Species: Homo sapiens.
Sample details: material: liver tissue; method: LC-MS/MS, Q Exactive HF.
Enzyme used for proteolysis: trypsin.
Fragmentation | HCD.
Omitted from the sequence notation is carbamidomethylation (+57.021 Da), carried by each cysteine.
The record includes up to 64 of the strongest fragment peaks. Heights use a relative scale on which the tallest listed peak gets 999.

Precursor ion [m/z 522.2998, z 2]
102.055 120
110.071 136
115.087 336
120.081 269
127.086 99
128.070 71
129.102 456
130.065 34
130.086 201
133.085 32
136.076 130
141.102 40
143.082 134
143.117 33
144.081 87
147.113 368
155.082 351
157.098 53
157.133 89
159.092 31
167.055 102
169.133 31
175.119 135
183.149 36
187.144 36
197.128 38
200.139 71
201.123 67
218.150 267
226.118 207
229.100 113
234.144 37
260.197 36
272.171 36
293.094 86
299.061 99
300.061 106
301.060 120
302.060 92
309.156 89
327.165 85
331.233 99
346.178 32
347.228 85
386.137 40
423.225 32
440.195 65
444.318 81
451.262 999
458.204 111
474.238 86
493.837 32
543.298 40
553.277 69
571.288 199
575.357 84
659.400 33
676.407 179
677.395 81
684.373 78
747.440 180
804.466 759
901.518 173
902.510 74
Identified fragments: y1 at 147.113; y2 at 218.150; y3 at 331.233; y4 at 444.318; y5 at 575.357; y6 at 676.407; y7 at 747.440; y8 at 804.466; y9 at 901.518; y9^2+ at 451.262; b1 at 143.082; y1-H2O at 129.102; y1-NH3 at 130.086; y2-H2O at 200.139; y2-NH3 at 201.123; a1 at 115.087; internal-PG-CO at 127.086; internal-PG at 155.082; internal-PGA at 226.118; internal-PGAT at 327.165; internal-TML at 346.178; internal-PGATM at 458.204; internal-PGATML at 571.288
Proposed sequence: (carb)-VPGATMLLAK
ID confidence: confident
Runners-up: nothing close
Modifications: carbamylation on the N-terminus
Formula: C46H82N12O13S
Theoretical neutral mass: 1042.5845 Da
Explained intensity: 65%
Cleavages seen: 9 of 9
From protein: Methylmalonate-semialdehyde/malonate-semialdehyde dehydrogenase [acylating], mitochondrial (ALDH6A1, Q02252)
Residues: 214-223
Protein's organism: Homo sapiens
Neutral mass: 1042.585 Da
Order not shown by the fragments: none